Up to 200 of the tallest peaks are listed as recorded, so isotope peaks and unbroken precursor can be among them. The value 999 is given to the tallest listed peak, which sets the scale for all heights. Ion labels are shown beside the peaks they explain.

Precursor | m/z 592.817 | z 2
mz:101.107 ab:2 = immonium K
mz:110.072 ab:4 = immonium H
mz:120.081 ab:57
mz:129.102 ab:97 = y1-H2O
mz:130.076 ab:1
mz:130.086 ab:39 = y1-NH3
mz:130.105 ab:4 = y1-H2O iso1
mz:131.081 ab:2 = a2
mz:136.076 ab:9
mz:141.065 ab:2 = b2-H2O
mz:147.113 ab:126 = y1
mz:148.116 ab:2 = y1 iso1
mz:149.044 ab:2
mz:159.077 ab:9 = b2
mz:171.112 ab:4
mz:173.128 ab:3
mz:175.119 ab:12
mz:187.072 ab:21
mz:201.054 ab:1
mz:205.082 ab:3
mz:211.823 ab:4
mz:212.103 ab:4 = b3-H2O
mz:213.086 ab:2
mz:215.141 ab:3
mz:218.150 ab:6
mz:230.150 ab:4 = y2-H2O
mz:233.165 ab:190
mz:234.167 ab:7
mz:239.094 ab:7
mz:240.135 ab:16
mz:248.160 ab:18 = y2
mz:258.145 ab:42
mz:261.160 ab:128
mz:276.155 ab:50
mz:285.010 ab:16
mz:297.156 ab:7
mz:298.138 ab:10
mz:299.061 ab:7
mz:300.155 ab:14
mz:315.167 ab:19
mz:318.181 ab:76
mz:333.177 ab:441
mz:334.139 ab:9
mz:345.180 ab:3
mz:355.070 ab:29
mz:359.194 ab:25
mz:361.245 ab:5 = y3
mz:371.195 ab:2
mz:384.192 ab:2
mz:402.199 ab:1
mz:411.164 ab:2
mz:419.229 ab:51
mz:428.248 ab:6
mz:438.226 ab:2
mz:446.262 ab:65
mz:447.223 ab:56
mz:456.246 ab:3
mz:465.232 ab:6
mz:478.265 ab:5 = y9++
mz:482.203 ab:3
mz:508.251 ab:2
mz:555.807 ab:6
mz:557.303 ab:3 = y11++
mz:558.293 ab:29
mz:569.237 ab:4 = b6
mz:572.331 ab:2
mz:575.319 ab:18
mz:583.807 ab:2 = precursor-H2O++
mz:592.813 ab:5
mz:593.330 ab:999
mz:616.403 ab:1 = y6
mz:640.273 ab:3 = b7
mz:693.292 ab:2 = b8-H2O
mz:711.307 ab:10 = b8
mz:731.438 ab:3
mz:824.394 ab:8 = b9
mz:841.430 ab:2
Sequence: ASASHDAAIITK
Chance of being right: 90%
Modified residues: none
Molecular formula: C50H85N15O18
Calculated monoisotopic mass: 1183.6197 Da
Cleavages seen: 9 of 11
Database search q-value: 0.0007
Protein match: Putative N-acetylmuramoyl-L-alanine amidase YrvJ (yrvJ, O32041)
Protein's organism: Bacillus subtilis
Residues whose order the peaks leave open: S4-D6

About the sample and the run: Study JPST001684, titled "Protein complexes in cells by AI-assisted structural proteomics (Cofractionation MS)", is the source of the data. Organism: Bacillus subtilis subsp. subtilis str. 168. The sample: strain: 168. Protein digestion was performed with trypsin. Data acquired on Q Exactive.